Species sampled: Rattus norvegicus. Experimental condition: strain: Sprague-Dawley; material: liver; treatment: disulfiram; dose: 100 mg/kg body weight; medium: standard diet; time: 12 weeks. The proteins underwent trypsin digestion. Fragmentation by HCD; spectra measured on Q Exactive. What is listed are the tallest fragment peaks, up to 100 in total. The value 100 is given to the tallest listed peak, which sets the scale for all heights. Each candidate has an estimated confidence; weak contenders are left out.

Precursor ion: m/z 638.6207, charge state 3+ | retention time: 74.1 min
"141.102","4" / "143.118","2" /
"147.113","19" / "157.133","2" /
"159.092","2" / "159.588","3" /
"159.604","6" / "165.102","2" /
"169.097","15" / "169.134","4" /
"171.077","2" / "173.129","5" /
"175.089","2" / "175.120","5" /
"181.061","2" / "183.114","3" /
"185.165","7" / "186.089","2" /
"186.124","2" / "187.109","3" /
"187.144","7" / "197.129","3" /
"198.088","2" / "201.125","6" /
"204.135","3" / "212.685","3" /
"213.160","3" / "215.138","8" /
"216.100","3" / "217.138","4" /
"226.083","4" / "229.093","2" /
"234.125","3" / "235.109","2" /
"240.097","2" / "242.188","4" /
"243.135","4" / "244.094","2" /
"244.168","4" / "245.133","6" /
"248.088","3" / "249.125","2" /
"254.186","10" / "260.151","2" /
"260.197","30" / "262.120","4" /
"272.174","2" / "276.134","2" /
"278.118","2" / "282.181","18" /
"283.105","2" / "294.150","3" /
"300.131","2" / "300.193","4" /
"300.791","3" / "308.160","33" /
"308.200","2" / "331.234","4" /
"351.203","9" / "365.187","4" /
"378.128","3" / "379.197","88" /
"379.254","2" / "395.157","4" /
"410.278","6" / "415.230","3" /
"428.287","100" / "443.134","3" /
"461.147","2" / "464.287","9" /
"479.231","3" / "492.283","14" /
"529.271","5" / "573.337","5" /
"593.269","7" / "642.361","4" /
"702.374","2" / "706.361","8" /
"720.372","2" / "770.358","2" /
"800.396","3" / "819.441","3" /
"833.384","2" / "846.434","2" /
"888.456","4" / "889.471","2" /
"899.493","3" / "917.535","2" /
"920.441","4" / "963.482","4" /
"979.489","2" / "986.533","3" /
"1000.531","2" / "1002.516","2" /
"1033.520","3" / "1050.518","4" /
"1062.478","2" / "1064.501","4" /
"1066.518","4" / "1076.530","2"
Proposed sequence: ENGC(+57.02)FQQSGSLLNNAM(+15.99)K (confidence 90%)
Intensity explained: 15%; Bond coverage: 11 of 16; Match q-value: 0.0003; Neutral mass: 1912.840 Da
Fragment annotation: 147.11 (y1+), 216.10 (a2+), 226.08 (b2-H2O+), 244.09 (b2+), 283.11 (b3-H2O+), 294.15 (y2+), 365.19 (y3+), 415.23 (y4-CH4SO+), 443.13 (b4-H2O+), 461.15 (b4+), 479.23 (y4+), 529.27 (y5-CH4SO+), 593.27 (y5+), 642.36 (y6-CH4SO+), 706.36 (y6+), 819.44 (y7+), 888.46 (y8-H2O+), 899.49 (y9-CH4SO+), 963.48 (y9+), 986.53 (y10-CH4SO+), 1050.52 (y10+)